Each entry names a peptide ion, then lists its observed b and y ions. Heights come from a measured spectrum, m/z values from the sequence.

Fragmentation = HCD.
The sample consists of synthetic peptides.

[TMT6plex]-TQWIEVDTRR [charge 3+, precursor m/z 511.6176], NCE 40
175.119 62 y1+
216.638 100 y3++
274.151 5 y4++
323.685 29 y5++
331.220 15 y2+
388.206 7 y6++
432.268 14 y3+
444.749 6 y7++
459.276 79 b2+
537.788 3 y8++
547.295 8 y4+
601.816 4 y9++
645.356 55 b3+
646.363 21 y5+
679.867 8 b9++
775.406 6 y6+
887.482 15 b5+
888.490 8 y7+
986.551 3 b6+
1101.578 8 b7+

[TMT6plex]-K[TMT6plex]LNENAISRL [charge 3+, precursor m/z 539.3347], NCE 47
132.102 4 y1+
288.203 6 y2+
294.218 25 b1++
350.760 12 b2++
375.235 19 y3+
407.781 28 b3++
472.302 51 b4++
488.319 7 y4+
529.324 100 b5++
559.356 8 y5+
564.843 32 b6++
587.428 6 b1+
621.385 4 b7++
673.399 36 y6+
802.442 4 y7+
814.555 2 b3+
916.485 13 y8+
1029.569 5 y9+
1057.641 2 b5+

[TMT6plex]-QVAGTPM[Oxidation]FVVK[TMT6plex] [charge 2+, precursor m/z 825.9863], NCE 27
358.229 72 b1+
376.276 76 y1+
457.297 63 b2+
475.344 36 y2+
483.288 6 y6++
528.334 52 b3+
574.413 13 y3+
585.356 21 b4+
686.403 100 b5+
721.481 8 y4+
783.456 4 b6+
930.492 5 b7+
965.569 45 y6+
1066.617 5 y7+
1077.560 6 b8+
1123.638 14 y8+
1176.628 8 b9+
1194.675 16 y9+
1275.697 11 b10+
1293.744 13 y10+

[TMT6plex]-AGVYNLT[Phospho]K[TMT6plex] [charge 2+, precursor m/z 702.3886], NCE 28
301.207 25 b1+
358.229 13 b2+
376.276 100 y1+
457.297 34 b3+
620.361 19 b4+
670.374 10 y3+
734.403 19 b5+
784.417 3 y4+
847.488 17 b6+
947.480 4 y5+
1103.570 4 y7+

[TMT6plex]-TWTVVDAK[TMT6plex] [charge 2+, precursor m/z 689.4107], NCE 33
331.218 37 b1+
376.276 20 y1+
447.313 100 y2+
517.297 19 b2+
562.340 24 y3+
618.345 29 b3+
661.408 28 y4+
717.413 30 b4+
760.477 21 y5+
816.482 20 b5+
861.524 26 y6+
931.509 66 b6+
1002.546 11 b7+
1047.604 32 y7+

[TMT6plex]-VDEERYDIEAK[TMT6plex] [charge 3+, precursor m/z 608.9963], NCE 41
224.160 2 y2++
329.239 31 b1+
376.276 53 y1+
429.730 30 b5++
444.266 92 b2+
447.313 89 y2+
511.261 5 b6++
562.319 16 y7++
568.775 100 b7++
573.308 60 b3+
576.355 69 y3+
625.317 5 b8++
626.840 31 y8++
689.440 61 y4+
689.838 21 b9++
691.362 29 y9++
702.351 32 b4+
725.357 5 b10++
748.875 11 y10++
804.466 21 y5+
858.452 2 b5+
967.530 17 y6+
1021.515 1 b6+
1136.542 6 b7+
1378.669 3 b9+
1449.706 1 b10+

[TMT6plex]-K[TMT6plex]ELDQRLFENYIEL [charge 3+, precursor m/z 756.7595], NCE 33
132.102 18 y1+
261.145 8 y2+
294.218 3 b1++
358.739 9 b2++
374.229 3 y3+
415.281 6 b3++
472.794 59 b4++
587.428 3 b1+
614.874 6 b6++
671.416 5 b7++
716.471 3 b2+
744.951 5 b8++
809.472 15 b9++
866.493 85 b10++
944.582 24 b4+
948.025 100 b11++
1004.567 33 b12++
1069.088 17 b13++
1324.690 5 y10+

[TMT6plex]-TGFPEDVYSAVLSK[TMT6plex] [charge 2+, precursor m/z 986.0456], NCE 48
331.218 59 b1+
376.276 37 y1+
388.239 100 b2+
463.308 38 y2+
535.308 62 b3+
576.392 22 y3+
632.361 2 b4+
675.460 7 y4+
746.497 4 y5+
761.403 8 b5+
833.529 3 y6+
876.430 54 b6+
975.498 6 b7+
996.593 2 y7+
1138.562 3 b8+
1225.594 2 b9+